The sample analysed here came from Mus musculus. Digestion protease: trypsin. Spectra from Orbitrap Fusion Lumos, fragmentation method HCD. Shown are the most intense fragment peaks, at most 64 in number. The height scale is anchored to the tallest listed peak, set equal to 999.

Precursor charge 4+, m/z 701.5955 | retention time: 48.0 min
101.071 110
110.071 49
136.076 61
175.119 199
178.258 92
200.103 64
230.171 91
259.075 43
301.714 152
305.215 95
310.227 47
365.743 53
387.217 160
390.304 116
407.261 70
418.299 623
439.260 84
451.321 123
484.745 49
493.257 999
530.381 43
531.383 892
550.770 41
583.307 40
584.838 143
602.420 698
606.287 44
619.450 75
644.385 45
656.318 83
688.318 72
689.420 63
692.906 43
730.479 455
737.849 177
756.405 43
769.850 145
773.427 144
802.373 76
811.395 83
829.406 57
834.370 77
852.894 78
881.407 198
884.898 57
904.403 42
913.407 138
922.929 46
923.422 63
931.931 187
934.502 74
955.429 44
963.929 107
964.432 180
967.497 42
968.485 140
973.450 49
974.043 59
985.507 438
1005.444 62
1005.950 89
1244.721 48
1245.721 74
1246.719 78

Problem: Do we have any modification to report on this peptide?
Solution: Yes, as follows: a TMTpro tag on the N-terminus, oxidation on M5 and oxidation on M11.

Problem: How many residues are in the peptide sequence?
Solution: 21 residues.

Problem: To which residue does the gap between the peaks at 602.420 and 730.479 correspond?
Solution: Gap 128.059: glutamine (Q), residue mass 128.059.

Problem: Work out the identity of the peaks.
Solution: 175.119 = y1+ | 644.385 = y5+ | 773.427 = y6+ | 387.217 = y6++ | 985.507 = y8+ | 493.257 = y8++ | 550.770 = y9++ | 688.318 = y11++ | 769.850 = y12++ | 834.370 = y13++ | 884.898 = y14++ | 913.407 = y15++ | 963.929 = y16++ | 418.299 = b1+ | 531.383 = b2+ | 602.420 = b3+ | 730.479 = b4+ | 756.405 = y6-NH3+ | 967.497 = y8-H2O+ | 968.485 = y8-NH3+ | 484.745 = y8-NH3++ | 606.287 = y10-NH3++ | 656.318 = y11-CH4SO++ | 737.849 = y12-CH4SO++ | 802.373 = y13-CH4SO++ | 852.894 = y14-CH4SO++ | 881.407 = y15-CH4SO++ | 904.403 = y15-H2O++ | 931.931 = y16-CH4SO++ | 390.304 = a1+ | 200.103 = internal AQ | 101.071 = imm. Q | 136.076 = imm. Y | 305.215 = whole tag | 964.432 = y16++ 13C

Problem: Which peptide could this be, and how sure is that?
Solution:
1. (tmtpro)-ILAQM(ox)TGTEYM(ox)QDPDEEALRR (99%)

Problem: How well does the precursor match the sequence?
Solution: Computed m/z 701.5945, giving +1.4 ppm error.

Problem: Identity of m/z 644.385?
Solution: The signal at m/z 644.385 is annotated y5+: the last 5 residues (EALRR), charge 1+.